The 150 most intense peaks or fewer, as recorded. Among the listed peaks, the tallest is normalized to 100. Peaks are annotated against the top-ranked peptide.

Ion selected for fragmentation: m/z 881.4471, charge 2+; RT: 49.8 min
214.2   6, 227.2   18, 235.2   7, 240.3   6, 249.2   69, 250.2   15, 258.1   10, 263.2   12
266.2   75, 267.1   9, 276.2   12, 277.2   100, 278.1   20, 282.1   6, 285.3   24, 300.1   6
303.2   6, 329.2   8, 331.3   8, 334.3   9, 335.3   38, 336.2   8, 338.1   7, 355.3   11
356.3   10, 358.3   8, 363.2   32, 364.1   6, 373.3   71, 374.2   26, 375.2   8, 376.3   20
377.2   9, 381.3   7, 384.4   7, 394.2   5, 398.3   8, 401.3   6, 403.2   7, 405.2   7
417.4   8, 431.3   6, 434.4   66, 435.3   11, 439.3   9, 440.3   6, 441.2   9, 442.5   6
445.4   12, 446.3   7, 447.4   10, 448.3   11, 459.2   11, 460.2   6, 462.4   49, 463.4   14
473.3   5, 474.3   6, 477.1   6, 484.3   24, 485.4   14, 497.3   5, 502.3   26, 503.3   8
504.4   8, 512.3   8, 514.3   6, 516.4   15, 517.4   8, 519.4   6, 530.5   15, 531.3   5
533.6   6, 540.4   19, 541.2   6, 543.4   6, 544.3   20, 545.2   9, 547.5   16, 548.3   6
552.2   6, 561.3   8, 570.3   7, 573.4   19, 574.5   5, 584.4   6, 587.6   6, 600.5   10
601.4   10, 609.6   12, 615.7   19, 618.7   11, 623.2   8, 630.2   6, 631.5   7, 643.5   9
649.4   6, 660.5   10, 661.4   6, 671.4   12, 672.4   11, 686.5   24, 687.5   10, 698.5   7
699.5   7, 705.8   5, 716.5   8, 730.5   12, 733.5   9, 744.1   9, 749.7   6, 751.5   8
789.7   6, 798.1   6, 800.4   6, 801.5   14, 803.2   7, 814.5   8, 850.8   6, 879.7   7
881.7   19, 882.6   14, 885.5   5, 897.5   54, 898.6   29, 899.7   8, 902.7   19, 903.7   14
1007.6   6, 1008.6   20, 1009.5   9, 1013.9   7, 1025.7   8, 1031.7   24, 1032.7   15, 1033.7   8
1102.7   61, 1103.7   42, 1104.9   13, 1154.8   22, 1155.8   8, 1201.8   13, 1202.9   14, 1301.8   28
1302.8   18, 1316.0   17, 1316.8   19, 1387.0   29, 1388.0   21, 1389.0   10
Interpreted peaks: y2 +EK (276.2); y3 +P (373.3); y4 +E (502.3); y5 +A (573.4); y6 +L (686.5); y7 +D (801.5); y8 +T (902.7); y9 +E (1031.7); y9^2 (516.4); y10 +A (1102.7); y11 +V (1201.8); b2 +IY (277.2); b3 +V (376.3); b4 +A (447.4); b5 +N (561.3); b6 +V (660.5); y3-H2O (355.3); y8-NH3 (885.5); b3-H2O (358.3); b5-H2O (543.4); b5-NH3 (544.3); b6-NH3 (643.5); a2 (249.2); y4 iso1 (503.3); b5-NH3 iso1 (545.2); y5 iso1 (574.5); y6 iso1 (687.5); y8 iso1 (903.7); y9 iso1 (1032.7); y10 iso1 (1103.7)
Putative peptide: IYVANVAETDLAEPEK (confidence 99%)
PTMs: none
Chemical formula: C78H124N18O28
Calculated monoisotopic mass: 1760.8832 Da
Explained intensity: 32%
Backbone bonds with an ion: 13 of 15
Neutral mass: 1760.880 Da
Order not shown by the fragments: I1-Y2, E15-K16

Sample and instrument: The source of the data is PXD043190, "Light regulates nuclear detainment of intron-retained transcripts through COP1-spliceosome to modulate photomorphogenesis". Organism(s): Arabidopsis thaliana. Experimental condition: genotype: DCS4 overexpression (Flag tag); treatment: immunoprecipitation bait DCS4 (Flag tag). Protein cleavage by trypsin. The spectra come from Orbitrap Fusion, and fragmentation was by HCD. Fragment tolerance: 0.5 m/z.